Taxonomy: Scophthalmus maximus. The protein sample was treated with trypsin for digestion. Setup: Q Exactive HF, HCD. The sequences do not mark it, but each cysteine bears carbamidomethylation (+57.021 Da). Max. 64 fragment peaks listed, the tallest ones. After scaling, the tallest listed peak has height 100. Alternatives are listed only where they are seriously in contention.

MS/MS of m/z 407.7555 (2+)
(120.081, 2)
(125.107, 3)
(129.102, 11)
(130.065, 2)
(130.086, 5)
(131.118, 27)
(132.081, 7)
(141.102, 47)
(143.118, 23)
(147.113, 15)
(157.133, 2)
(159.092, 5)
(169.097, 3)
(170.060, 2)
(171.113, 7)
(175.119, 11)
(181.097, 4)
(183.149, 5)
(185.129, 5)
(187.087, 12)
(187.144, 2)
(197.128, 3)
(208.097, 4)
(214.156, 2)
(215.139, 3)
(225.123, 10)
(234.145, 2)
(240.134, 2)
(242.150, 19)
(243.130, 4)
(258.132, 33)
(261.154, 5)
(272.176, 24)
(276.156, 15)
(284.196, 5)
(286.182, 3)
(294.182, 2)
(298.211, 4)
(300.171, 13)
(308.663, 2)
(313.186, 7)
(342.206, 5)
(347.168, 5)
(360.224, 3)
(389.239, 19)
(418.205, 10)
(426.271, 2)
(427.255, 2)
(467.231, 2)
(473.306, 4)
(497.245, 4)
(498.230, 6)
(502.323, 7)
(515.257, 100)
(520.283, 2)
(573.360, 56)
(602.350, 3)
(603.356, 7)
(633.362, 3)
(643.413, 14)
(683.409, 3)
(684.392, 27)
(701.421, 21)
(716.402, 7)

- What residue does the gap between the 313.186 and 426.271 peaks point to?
  Gap 113.085: leucine or isoleucine (L/I), residue mass 113.084.

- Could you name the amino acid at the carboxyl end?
  Lysine (K)

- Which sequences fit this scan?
  LQAILEK
Estimated probability: 90%
Also possible: LQALLEK, probability 5%
The sequence fits with Ile and with Leu.

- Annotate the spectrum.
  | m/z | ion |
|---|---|
| 129.102 | y_1-H2O |
| 130.086 | y_1-NH3 |
| 147.113 | y_1 |
| 214.156 | a_2 |
| 225.123 | b_2-NH3 |
| 242.150 | b_2 |
| 276.156 | y_2 |
| 298.211 | int(AIL) |
| 313.186 | b_3 |
| 342.206 | y_6-H2O²⁺ |
| 389.239 | y_3 |
| 426.271 | b_4 |
| 427.255 | int(AILE) |
| 502.323 | y_4 |
| 573.360 | y_5 |
| 683.409 | y_6-H2O |
| 684.392 | y_6-NH3 |
| 701.421 | y_6 |

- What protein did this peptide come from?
  Apolipoprotein Bb, tandem duplicate 1 (apobb.1, A0A8D3B725), residues 2209 to 2215 (shared; other genes: 3).

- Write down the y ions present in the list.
  y1, y2, y3, y4, y5 and y6.